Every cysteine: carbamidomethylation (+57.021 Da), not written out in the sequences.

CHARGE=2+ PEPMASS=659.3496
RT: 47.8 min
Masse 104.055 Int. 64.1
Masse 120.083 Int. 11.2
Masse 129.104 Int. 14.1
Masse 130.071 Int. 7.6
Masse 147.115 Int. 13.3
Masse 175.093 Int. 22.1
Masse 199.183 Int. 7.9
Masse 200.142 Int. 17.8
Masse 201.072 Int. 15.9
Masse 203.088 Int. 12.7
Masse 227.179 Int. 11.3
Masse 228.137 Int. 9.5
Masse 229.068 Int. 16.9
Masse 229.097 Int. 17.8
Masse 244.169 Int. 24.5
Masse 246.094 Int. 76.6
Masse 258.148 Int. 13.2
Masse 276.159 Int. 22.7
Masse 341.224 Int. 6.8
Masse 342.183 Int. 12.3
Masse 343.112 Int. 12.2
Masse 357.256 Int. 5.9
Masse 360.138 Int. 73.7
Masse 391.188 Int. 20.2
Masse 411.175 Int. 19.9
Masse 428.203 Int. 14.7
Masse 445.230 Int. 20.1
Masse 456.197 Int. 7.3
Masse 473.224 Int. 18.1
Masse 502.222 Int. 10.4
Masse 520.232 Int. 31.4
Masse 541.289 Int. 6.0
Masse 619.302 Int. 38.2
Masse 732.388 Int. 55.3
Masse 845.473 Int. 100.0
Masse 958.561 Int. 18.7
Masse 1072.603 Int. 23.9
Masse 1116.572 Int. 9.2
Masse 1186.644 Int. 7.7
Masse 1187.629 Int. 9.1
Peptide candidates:
- MNNILLVEDEK	0.99
Modifications: none
Calculated monoisotopic mass: 1316.6646 Da
Share of listed intensity explained: 82%
Cleavages seen: 10 of 10
Taxon: Brochothrix thermosphacta
Measured neutral mass: 1316.685 Da
Annotated peaks:
* 147.115 = y1 +K
* 276.159 = y2 +E
* 391.188 = y3 +D
* 520.232 = y4 +E
* 619.302 = y5 +V
* 732.388 = y6 +L
* 845.473 = y7 +L
* 958.561 = y8 +I
* 1072.603 = y9 +N
* 1186.644 = y10 +N
* 246.094 = b2 +MN
* 360.138 = b3 +N
* 473.224 = b4 +I
* 129.104 = y1-H2O
* 258.148 = y2-H2O
* 502.222 = y4-H2O
* 229.068 = b2-NH3
* 343.112 = b3-NH3
* 456.197 = b4-NH3
* 445.230 = a4
* 199.183 = int IL-CO
* 200.142 = int NI-CO
* 227.179 = int IL
* 228.137 = int NI
* 229.097 = int NN
* 341.224 = int NIL
* 342.183 = int NNI
* 104.055 = immonium M

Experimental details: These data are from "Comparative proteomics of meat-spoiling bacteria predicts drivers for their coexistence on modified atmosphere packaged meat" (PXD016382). Recorded for this sample: material: bacterial cells; medium: meat simulation medium; time: exponential growth phase. Protein digestion was performed with trypsin. Instrument: Q Exactive HF-X; fragmentation: HCD.